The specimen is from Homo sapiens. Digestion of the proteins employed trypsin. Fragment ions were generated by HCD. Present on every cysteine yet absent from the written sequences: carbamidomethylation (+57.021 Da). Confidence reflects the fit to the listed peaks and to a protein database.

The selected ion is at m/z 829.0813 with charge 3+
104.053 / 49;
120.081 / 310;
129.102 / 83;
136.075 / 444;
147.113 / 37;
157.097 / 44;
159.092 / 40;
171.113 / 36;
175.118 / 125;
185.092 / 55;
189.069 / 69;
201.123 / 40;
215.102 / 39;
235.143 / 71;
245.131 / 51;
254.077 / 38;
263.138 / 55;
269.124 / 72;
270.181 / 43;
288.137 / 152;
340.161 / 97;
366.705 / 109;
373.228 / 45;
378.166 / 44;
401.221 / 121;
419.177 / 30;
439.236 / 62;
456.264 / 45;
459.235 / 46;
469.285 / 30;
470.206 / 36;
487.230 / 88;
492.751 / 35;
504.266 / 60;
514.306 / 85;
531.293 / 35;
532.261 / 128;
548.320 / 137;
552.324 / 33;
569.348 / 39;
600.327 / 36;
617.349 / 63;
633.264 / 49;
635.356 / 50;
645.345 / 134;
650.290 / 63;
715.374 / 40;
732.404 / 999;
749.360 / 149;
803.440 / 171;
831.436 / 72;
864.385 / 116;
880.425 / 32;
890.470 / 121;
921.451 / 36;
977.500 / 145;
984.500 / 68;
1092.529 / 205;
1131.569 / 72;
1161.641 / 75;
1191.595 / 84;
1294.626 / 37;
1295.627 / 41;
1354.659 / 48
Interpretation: MGVLMLPGNAFYVDSSAPSPYLR
P(correct): 0.99
Modifications: none | Molecular formula: C113H173N27O32S2 | Error: +1.6 ppm | Matched intensity: 80% | Backbone bonds with an ion: 16 of 22 | Species: Homo sapiens
Fragment annotation: 104.053 -> M immonium, 120.081 -> F immonium, 129.102 -> GV-CO internal, 136.075 -> Y immonium, 157.097 -> GV internal, 175.118 -> y1+, 185.092 -> PS internal, 189.069 -> b2+, 215.102 -> VD internal, 235.143 -> YV-CO internal, 245.131 -> LM internal, 263.138 -> YV internal, 269.124 -> PGN internal, 270.181 -> GVL internal, 288.137 -> b3+, 340.161 -> PGNA internal, 366.705 -> y6++, 373.228 -> a4+, 378.166 -> YVD internal, 401.221 -> b4+, 487.230 -> PGNAF internal, 504.266 -> a5+, 531.293 -> y4-NH3+, 532.261 -> b5+, 548.320 -> y4+, 617.349 -> a6+, 635.356 -> y5+, 645.345 -> b6+, 650.290 -> PGNAFY internal, 715.374 -> y6-NH3+, 732.404 -> y6+, 803.440 -> y7+, 890.470 -> y8+, 977.500 -> y9+, 984.500 -> b10+, 1092.529 -> y10+, 1131.569 -> b11+, 1191.595 -> y11+, 1294.626 -> b12+, 1295.627 -> b12+ M+1, 1354.659 -> y12+